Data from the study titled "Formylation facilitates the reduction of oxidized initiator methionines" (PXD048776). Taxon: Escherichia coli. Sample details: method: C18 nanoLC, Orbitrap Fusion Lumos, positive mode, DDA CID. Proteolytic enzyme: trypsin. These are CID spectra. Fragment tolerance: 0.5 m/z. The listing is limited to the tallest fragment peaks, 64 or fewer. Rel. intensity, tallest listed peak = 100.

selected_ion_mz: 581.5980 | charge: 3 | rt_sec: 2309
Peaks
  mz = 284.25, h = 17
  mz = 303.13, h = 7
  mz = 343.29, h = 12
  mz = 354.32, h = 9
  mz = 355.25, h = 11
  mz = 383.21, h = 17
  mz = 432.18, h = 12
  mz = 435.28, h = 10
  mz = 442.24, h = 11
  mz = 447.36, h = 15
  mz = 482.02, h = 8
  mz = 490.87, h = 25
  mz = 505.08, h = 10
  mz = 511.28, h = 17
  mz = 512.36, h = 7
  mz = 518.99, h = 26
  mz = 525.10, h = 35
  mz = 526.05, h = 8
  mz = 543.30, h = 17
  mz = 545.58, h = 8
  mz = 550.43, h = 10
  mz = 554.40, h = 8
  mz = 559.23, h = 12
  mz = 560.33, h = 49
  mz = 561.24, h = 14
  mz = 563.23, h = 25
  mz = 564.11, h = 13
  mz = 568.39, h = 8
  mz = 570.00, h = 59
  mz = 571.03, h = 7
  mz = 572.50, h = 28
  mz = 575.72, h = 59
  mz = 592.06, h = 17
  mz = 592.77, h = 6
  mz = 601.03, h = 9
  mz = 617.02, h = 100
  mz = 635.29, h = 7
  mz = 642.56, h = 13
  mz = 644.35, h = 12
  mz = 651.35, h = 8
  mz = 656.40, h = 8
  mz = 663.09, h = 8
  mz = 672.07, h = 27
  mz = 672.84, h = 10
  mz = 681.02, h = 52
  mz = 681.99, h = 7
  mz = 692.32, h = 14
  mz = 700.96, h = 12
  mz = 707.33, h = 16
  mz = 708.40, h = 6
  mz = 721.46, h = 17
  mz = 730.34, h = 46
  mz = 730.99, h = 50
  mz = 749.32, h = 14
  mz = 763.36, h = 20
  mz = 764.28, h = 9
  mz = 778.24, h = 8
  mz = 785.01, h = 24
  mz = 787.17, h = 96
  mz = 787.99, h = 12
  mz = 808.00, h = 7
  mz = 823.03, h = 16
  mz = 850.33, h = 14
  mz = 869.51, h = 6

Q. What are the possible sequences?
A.
- KFSEEAASWM[Oxidation]QEQR (very high)

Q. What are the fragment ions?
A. {"y2": 303.13, "y5²⁺": 354.32, "y3": 432.18, "y6²⁺": 447.36, "y7²⁺": 490.87, "b9²⁺": 518.99, "y4-NH3": 543.30, "y4": 560.33, "y4 M+1": 561.24, "precursor-H2O³⁺": 575.72, "b11²⁺": 656.40, "b6": 692.32, "y5": 707.33, "y5 M+1": 708.40, "b7": 763.36, "b7 M+1": 764.28, "b13²⁺": 785.01, "y13²⁺": 808.00, "b8": 850.33}

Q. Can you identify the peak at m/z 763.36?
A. Peak m/z 763.36 -> b7: the first 7 residues (KFSEEAA), charge 1+.

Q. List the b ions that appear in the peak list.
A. b6, b7, b8, b9, b11 and b13.